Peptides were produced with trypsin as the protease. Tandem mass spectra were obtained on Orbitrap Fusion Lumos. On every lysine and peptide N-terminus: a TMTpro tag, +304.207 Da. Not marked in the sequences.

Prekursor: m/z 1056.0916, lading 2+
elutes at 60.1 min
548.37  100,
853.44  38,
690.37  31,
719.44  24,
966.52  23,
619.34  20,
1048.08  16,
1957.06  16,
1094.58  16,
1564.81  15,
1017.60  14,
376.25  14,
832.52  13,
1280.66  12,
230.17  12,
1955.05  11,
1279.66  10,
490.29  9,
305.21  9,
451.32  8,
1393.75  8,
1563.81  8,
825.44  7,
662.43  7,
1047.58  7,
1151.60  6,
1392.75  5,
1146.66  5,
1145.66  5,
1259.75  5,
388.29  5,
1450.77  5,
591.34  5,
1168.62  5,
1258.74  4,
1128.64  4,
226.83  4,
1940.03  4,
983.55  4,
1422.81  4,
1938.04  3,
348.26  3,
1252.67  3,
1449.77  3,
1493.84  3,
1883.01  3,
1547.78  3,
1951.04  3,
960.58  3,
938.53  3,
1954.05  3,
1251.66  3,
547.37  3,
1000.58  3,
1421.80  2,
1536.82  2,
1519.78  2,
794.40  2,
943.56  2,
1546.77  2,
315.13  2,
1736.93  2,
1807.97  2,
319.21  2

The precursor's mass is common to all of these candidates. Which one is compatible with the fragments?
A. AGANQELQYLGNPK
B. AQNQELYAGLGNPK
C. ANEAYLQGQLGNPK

C: ANEAYLQGQLGNPK. Totals of matched b and y ions: 11 for A, 13 for B and 21 for C.

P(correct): 0.99
Ion assignments:
- y(2), 548.37
- b(5), 853.44
- b(4), 690.37
- y(4), 719.44
- b(6), 966.52
- b(3), 619.34
- precursor-NH3++ isotope, 1048.08
- b(7), 1094.58
- b(12) isotope, 1564.81
- y(7), 1017.60
- b(1), 376.25
- y(5), 832.52
- b(9) isotope, 1280.66
- b(9), 1279.66
- b(2), 490.29
- tag ion, 305.21
- y(1), 451.32
- b(10) isotope, 1393.75
- b(12), 1563.81
- a(5), 825.44
- precursor-NH3++, 1047.58
- b(8), 1151.60
- b(10), 1392.75
- y(8) isotope, 1146.66
- y(8), 1145.66
- y(9) isotope, 1259.75
- b(11) isotope, 1450.77
- a(3), 591.34
- y(9), 1258.74
- y(8)-NH3, 1128.64
- y(10) isotope, 1422.81
- a(1), 348.26
- a(9) isotope, 1252.67
- b(11), 1449.77
- b(12)-NH3 isotope, 1547.78
- y(6), 960.58
- a(6), 938.53
- a(9), 1251.66
- y(7)-NH3, 1000.58
- y(10), 1421.80
- y(6)-NH3, 943.56
- b(12)-NH3, 1546.77
- int NEA, 315.13